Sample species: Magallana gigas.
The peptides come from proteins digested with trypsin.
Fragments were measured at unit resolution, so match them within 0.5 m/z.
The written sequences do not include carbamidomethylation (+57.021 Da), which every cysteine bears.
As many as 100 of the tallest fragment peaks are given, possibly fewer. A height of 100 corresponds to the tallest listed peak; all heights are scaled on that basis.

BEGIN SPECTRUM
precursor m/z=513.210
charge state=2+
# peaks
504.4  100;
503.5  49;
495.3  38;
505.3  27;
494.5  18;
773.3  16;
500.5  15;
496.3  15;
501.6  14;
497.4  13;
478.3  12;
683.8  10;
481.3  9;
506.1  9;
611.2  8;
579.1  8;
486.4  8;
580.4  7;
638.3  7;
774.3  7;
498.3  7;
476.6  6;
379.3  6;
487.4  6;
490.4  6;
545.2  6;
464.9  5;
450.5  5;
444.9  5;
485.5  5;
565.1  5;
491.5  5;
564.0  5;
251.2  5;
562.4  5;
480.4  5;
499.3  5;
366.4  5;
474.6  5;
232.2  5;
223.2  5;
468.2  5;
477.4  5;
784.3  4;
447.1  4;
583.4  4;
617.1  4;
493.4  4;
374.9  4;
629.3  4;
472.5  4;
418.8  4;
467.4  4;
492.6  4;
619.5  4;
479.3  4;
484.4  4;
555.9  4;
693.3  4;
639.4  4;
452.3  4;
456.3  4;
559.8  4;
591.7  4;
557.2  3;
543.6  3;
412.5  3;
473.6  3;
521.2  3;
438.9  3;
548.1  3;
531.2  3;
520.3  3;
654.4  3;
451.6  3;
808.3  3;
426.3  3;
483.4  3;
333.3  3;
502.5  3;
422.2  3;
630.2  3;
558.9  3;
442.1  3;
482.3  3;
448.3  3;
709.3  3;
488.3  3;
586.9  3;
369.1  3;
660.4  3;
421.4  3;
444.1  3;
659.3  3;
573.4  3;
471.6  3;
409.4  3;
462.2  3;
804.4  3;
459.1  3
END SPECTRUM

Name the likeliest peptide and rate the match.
{"CGDNTVM[+15.9949]GR": "99%"}

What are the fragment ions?
y2 = 232.2; y4 = 478.3; y5 = 579.1; y6 = 693.3; b4 = 447.1; b5 = 548.1; b6-H2O = 629.3; p-H2O^2+ = 504.4; y4 13C = 479.3

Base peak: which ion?
The m/z 504.4 peak is p-H2O^2+, meaning the whole peptide after loss of water.

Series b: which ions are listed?
b4 and b5.